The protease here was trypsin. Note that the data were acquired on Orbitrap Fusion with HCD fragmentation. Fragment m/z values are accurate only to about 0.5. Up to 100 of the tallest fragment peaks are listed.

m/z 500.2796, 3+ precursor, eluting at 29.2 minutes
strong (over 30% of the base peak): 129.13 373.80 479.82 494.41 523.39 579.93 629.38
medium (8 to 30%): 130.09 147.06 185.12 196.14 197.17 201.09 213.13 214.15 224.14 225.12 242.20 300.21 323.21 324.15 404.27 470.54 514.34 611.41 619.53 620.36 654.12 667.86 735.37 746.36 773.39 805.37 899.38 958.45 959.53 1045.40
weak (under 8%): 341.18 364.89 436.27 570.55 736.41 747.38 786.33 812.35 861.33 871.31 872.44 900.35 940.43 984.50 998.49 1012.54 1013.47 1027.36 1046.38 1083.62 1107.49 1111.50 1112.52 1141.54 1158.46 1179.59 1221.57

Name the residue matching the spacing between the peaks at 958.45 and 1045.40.
The separation is 86.95, consistent with serine (S) at residue mass 87.03.

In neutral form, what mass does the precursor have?
It is 1497.817 Da, since (m/z − 1.00728) × 3 gives that value.

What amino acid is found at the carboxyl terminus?
Residue: lysine (K).

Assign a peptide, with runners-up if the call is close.
- QLVLSPDARDGSLK | 99%

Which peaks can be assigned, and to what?
m/z 147.06: y1
m/z 404.27: y4
m/z 746.36: y7
m/z 373.80: y7++
m/z 861.33: y8
m/z 958.45: y9
m/z 479.82: y9++
m/z 1045.40: y10
m/z 523.39: y10++
m/z 1158.46: y11
m/z 579.93: y11++
m/z 629.38: y12++
m/z 242.20: b2
m/z 341.18: b3
m/z 129.13: y1-H2O
m/z 364.89: y7-H2O++
m/z 514.34: y10-H2O++
m/z 224.14: b2-H2O
m/z 323.21: b3-H2O
m/z 436.27: b4-H2O
m/z 735.37: b7-H2O
m/z 611.41: b12-H2O++
m/z 667.86: b13-H2O++
m/z 214.15: a2
m/z 494.41: parent-H2O+++
m/z 736.41: b7-H2O iso1
m/z 747.38: y7 iso1
m/z 959.53: y9 iso1
m/z 1046.38: y10 iso1

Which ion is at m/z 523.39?
m/z 523.39: y10++, the last 10 residues (SPDARDGSLK), charge 2+.

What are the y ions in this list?
y1, y4, y7, y8, y9, y10, y11 and y12.

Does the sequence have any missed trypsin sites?
Missed sites: 1, after R9.